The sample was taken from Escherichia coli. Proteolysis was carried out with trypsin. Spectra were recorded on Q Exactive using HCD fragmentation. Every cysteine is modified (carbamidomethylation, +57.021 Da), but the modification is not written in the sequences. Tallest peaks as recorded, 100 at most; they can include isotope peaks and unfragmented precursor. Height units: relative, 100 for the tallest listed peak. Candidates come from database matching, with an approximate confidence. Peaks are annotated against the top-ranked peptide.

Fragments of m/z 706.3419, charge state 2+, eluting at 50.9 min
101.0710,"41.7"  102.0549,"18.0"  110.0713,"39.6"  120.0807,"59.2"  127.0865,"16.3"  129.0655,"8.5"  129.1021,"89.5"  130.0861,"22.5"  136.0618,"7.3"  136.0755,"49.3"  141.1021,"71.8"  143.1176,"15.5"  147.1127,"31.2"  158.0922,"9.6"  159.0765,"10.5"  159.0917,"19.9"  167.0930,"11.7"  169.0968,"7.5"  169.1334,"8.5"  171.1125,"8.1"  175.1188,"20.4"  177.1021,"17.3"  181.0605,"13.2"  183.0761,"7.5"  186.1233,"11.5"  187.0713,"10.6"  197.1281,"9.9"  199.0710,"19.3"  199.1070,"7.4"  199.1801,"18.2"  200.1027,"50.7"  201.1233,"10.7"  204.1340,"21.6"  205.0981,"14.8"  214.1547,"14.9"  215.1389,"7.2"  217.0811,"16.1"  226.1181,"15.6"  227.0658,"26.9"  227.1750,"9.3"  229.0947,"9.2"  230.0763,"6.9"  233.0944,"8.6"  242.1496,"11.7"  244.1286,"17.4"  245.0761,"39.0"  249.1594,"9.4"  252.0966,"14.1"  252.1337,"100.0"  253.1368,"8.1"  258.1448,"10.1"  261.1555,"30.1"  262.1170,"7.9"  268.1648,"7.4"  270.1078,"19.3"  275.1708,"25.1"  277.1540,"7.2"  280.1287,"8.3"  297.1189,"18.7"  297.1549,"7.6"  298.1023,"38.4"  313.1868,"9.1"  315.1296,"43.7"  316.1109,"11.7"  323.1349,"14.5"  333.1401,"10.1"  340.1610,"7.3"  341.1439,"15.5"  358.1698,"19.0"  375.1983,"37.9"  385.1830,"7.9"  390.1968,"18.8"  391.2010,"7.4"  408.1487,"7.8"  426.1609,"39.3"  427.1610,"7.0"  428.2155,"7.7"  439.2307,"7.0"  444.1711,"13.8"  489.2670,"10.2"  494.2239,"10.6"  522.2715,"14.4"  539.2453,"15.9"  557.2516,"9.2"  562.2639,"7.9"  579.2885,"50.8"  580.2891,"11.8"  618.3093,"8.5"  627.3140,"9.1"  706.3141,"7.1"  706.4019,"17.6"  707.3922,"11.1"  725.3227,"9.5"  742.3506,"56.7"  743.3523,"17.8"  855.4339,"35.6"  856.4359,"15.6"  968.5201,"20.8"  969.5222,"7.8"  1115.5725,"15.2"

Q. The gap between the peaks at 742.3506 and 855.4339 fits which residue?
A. Taking the difference yields 113.0833, in agreement with leucine or isoleucine (L/I), residue mass 113.0841.

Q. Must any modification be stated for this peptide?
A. The answer is no.

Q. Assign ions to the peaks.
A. [(129.1021, "y(1)-H2O"), (120.0807, "imm. F"), (742.3506, "y(6)"), (579.2885, "y(5)"), (136.0755, "imm. Y"), (315.1296, "internal-DAQ"), (101.0710, "imm. Q"), (426.1609, "b(4)-H2O"), (245.0761, "b(2)"), (298.1023, "b(3)-H2O"), (375.1983, "y(3)"), (855.4339, "y(7)"), (147.1127, "y(1)"), (261.1555, "y(2)"), (227.0658, "b(2)-H2O"), (130.0861, "y(1)-NH3"), (968.5201, "y(8)"), (358.1698, "y(3)-NH3"), (102.0549, "a(1)"), (743.3523, "y(6) isotope"), (244.1286, "y(2)-NH3"), (217.0811, "a(2)"), (539.2453, "b(5)-H2O"), (856.4359, "y(7) isotope"), (522.2715, "y(4)"), (444.1711, "b(4)"), (580.2891, "y(5) isotope"), (316.1109, "b(3)"), (725.3227, "y(6)-NH3"), (557.2516, "b(5)"), (313.1868, "internal-AQL"), (562.2639, "y(5)-NH3"), (969.5222, "y(8) isotope"), (428.2155, "y(7)++"), (427.1610, "b(4)-H2O isotope")]

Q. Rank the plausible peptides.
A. EDAQLLYGFNNK (0.90)

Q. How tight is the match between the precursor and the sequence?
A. The error is -6.2 ppm, given a calculated m/z of 706.3462.

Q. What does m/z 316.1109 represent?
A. m/z 316.1109 is labelled b(3), which refers to the first 3 residues (EDA), charge 1+.

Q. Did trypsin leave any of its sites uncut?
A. No, none.